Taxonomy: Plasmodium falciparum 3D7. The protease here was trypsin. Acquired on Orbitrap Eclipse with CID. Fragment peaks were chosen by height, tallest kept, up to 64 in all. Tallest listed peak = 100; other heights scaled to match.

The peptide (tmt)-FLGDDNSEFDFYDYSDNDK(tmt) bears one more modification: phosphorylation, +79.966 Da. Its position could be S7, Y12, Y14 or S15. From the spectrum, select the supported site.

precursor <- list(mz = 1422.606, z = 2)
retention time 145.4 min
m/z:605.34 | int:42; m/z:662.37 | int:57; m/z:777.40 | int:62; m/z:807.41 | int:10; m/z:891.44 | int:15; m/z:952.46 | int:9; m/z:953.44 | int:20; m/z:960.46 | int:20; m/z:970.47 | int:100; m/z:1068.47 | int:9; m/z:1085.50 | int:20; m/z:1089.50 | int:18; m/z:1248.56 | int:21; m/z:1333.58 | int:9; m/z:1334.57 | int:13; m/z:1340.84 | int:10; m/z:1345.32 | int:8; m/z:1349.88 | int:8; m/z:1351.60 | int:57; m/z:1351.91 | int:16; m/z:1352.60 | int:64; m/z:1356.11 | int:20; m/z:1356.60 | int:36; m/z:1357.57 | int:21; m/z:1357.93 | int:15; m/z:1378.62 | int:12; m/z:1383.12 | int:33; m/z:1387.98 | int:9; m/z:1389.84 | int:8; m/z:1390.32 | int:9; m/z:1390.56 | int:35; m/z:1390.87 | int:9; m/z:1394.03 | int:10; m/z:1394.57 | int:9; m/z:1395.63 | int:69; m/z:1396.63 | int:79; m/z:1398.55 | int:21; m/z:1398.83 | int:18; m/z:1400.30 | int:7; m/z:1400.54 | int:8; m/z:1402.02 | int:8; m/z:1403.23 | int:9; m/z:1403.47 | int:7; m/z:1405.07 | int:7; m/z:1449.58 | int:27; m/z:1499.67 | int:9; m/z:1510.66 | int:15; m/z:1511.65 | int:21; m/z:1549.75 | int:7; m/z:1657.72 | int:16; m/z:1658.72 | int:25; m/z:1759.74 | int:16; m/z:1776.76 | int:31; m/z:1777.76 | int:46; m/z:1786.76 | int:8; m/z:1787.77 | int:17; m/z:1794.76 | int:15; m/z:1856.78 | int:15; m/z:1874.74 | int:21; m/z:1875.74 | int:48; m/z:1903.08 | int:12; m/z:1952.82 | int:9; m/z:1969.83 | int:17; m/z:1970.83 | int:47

ion(s): y8+ at 1248.56, y9+ at 1395.63 and b10+ at 1449.58 | fits: S7 | does not fit: Y12. A modification at S7 accounts for y6+ at 970.47, y9+ at 1395.63 and b10+ at 1449.58, whereas one at Y14 does not. What is seen for y6+ at 970.47, y9+ at 1395.63 and b10+ at 1449.58 fits S7 and does not fit S15. The modified site is S7, giving (tmt)-FLGDDNS(ph)EFDFYDYSDNDK(tmt).

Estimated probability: 0.99
What each peak is:
605.34,y3+
662.37,b4+
777.40,b5+
807.41,y5+
891.44,b6+
952.46,y6-H2O+
953.44,y6-NH3+
960.46,b7-H3PO4+
970.47,y6+
1068.47,y7-NH3+
1085.50,y7+
1089.50,b8-H3PO4+
1248.56,y8+
1351.60,b10-H3PO4+
1352.60,b10-H3PO4+ isotope
1395.63,y9+
1396.63,y9+ isotope
1449.58,b10+
1510.66,y10+
1511.65,y10+ isotope
1657.72,y11+
1658.72,y11+ isotope
1776.76,b13-H3PO4+
1777.76,b13-H3PO4+ isotope
1786.76,y12+
1874.74,b13+
1969.83,y14-H3PO4+